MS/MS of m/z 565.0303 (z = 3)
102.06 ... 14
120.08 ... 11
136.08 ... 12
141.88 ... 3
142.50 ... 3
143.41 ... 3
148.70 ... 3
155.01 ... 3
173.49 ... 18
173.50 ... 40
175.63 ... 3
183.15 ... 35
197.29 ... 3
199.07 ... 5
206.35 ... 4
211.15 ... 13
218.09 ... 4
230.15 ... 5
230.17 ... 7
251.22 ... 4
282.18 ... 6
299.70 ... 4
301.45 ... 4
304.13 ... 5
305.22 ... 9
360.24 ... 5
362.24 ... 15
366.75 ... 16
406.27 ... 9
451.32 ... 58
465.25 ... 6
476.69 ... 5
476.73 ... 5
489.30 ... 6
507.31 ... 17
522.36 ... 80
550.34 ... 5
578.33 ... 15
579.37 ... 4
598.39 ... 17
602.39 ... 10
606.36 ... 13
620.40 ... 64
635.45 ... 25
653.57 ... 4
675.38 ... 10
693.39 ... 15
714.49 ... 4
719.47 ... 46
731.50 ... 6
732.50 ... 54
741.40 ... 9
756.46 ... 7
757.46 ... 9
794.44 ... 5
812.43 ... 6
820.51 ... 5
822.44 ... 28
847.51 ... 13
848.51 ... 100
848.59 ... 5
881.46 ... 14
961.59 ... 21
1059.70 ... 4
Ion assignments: 451.32 -> y1 +K(tmtpro); 522.36 -> y2 +A; 635.45 -> y3 +I; 732.50 -> y4 +P; 366.75 -> y4(2+); 406.27 -> b1 +(tmtpro)-T; 507.31 -> b2 +T; 620.40 -> b3 +L; 719.47 -> b4 +V; 848.51 -> b5 +E; 961.59 -> b6 +L; 714.49 -> y4-H2O; 489.30 -> b2-H2O; 602.39 -> b3-H2O; 820.51 -> a5; 183.15 -> internal LP-CO; 211.15 -> internal LP; 282.18 -> internal PIA; 102.06 -> imm. E; 305.22 -> intact tag
Rank 1: (tmtpro)-TTLVELPIAK(tmtpro)
Estimated confidence: near certain
Formula: C66[13C]14H139N13[15N]4O21
Calculated mass: 1692.0683 Da
Matched intensity: 62%
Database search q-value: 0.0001
Taxon: Mus musculus
Precursor neutral mass: 1692.069 Da
Another precursor seems to contribute: (tmtpro)-GPFSEISAFK(tmtpro) (3+, m/z 564.33): 598.39 -> y2; 606.36 -> b3; 693.39 -> b4; 756.46 -> y4; 822.44 -> b5

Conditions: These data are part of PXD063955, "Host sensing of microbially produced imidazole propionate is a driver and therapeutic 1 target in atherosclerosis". The sample analysed here came from Mus musculus. Peptides were generated by digestion with trypsin. Acquisition: HCD on Orbitrap Fusion.